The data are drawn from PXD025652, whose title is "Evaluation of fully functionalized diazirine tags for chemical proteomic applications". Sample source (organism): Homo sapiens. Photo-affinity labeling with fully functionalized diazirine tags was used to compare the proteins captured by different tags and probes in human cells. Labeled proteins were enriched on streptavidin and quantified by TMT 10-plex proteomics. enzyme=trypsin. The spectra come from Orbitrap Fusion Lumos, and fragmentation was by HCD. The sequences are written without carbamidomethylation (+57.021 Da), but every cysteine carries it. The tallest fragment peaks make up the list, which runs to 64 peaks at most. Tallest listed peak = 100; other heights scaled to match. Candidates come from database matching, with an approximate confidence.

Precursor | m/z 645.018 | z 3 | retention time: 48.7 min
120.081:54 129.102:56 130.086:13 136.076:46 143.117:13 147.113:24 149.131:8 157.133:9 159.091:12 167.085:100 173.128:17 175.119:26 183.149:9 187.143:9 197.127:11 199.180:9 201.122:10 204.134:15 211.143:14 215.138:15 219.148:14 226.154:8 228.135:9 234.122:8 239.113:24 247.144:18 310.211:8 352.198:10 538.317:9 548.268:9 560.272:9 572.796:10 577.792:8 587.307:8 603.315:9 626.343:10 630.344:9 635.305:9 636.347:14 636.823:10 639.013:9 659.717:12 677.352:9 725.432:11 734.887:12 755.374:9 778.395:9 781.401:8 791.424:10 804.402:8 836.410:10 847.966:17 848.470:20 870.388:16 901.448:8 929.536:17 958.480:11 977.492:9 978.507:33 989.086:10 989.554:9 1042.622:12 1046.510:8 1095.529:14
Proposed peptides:
1. THILLFLPKSVSDYDGK	0.99
Modified residues: none
Theoretical neutral mass: 1932.0357 Da
Cleavages seen: 8 of 16
Protein's organism: Homo sapiens
Precursor neutral mass: 1932.032 Da
Stretches of unproven order: T1-H2, L5-F6, P8-K9, S10-D15
Ion assignments:
m/z 120.081: immonium F
m/z 129.102: y1-H2O
m/z 130.086: y1-NH3
m/z 136.076: immonium Y
m/z 147.113: y1
m/z 204.134: y2
m/z 239.113: b2
m/z 352.198: b3
m/z 548.268: y10++
m/z 639.013: precursor-H2O+++
m/z 725.432: b6
m/z 734.887: y13++
m/z 791.424: y14++
m/z 847.966: y15++
m/z 848.470: y15++ M+1
m/z 870.388: y8
m/z 1095.529: y10